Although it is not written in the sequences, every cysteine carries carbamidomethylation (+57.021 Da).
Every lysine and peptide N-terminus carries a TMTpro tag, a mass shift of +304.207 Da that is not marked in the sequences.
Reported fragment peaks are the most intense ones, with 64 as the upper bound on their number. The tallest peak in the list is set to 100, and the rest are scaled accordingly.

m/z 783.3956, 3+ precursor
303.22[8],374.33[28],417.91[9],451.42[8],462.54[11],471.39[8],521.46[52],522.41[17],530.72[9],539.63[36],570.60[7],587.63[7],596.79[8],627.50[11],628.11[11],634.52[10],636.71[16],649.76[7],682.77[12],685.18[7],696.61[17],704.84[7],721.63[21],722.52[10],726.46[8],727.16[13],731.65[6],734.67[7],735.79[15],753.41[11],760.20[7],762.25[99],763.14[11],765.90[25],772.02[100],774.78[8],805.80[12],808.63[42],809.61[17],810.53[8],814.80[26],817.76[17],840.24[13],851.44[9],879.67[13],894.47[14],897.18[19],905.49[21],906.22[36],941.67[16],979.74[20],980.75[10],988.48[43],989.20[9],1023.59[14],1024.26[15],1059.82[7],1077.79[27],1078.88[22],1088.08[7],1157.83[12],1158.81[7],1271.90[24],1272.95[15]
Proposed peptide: DYLSSATDNPTASSLFAQR, secure
Modifications: only the fixed ones; Molecular formula: C95[13C]7H159N25[15N]2O36; Error: +1.4 ppm; Bonds covered: 12 of 18; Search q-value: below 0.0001; Taxon: Homo sapiens; Order not shown by the fragments: D1-L3, S4-A6, T7-D8, Q18-R19
Explained peaks: y2 at 303.22, y3 at 374.33, b6^2 at 471.39, y4 at 521.46, y4+i at 522.41, y10^2 at 539.63, y11-18^2 at 587.63, y11^2 at 596.79, b9-18^2 at 627.50, y5 at 634.52, b9^2 at 636.71, b10^2 at 685.18, b3 at 696.61, y13^2 at 704.84, y6 at 721.63, y6+i at 722.52, b11^2 at 735.79, b12-18^2 at 762.25, b13-18^2 at 805.80, y7 at 808.63, y7+i at 809.61, b13^2 at 814.80, y8 at 879.67, b6 at 941.67, b16^2 at 988.48, b17^2 at 1023.59, y10-18 at 1059.82, y10 at 1077.79, y10+i at 1078.88, b8 at 1157.83, b8+i at 1158.81, b9 at 1271.90, b9+i at 1272.95

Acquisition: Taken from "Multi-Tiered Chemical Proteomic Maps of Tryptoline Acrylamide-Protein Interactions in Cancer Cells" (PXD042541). The material is from Homo sapiens. Conditions of this sample: strain: Ramos; material: cells. The digesting enzyme was trypsin. Fragmentation mode: CID. Fragment masses are of low resolution, good to about 0.5 m/z.